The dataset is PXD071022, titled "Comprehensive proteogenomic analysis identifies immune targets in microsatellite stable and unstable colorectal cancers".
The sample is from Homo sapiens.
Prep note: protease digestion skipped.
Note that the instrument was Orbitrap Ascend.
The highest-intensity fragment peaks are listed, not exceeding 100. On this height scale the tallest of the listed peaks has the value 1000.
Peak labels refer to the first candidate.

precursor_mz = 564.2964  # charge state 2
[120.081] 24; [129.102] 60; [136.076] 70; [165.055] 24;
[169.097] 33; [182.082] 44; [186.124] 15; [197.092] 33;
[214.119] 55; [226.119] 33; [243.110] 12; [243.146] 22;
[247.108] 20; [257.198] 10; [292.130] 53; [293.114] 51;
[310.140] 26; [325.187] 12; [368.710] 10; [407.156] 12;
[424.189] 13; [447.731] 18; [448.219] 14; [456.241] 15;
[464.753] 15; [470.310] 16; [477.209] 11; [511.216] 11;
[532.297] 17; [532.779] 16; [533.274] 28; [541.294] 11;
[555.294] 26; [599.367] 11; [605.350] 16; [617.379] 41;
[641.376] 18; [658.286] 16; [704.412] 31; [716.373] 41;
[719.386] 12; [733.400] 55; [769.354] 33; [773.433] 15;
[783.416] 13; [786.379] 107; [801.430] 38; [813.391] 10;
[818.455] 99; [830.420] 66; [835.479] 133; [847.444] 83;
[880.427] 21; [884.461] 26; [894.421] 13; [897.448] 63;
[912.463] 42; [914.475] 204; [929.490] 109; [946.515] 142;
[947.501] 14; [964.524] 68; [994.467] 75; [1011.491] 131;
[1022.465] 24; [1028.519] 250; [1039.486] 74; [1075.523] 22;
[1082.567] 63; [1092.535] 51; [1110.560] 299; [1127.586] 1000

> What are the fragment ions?
imm F (120.081); imm Y (136.076); y1 (182.082); a2 (186.124); b2-NH3 (197.092); b2 (214.119); y2-H2O (292.130); y2-NH3 (293.114); y2 (310.140); b3-NH3 (325.187); y3-NH3 (407.156); b8-H2O++ (464.753); b4 (470.310); internal-FSNQ (477.209); y4 (511.216); precursor-H2O++ (555.294); b5-H2O (599.367); b5 (617.379); y5 (658.286); b6 (704.412); y6-NH3 (769.354); y6 (786.379); b7-NH3 (801.430); b7 (818.455); y7-NH3 (897.448); y7 (914.475); b8-NH3 (929.490); b8 (946.515); y8-NH3 (1011.491); y8 (1028.519); precursor (1127.586)

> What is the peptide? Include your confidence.
VNKKFSNQY - firm

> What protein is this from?
Ras-related protein Rab-7a (RAB7A, P51149), residues 29 to 37.

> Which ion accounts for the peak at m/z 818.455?
The peak at m/z 818.455 is b7: the first 7 residues (VNKKFSN), charge 1+.

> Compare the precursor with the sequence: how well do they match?
Theoretical m/z = 564.2958, thus error = +1.0 ppm.

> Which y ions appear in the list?
y1, y2, y4, y5, y6, y7 and y8.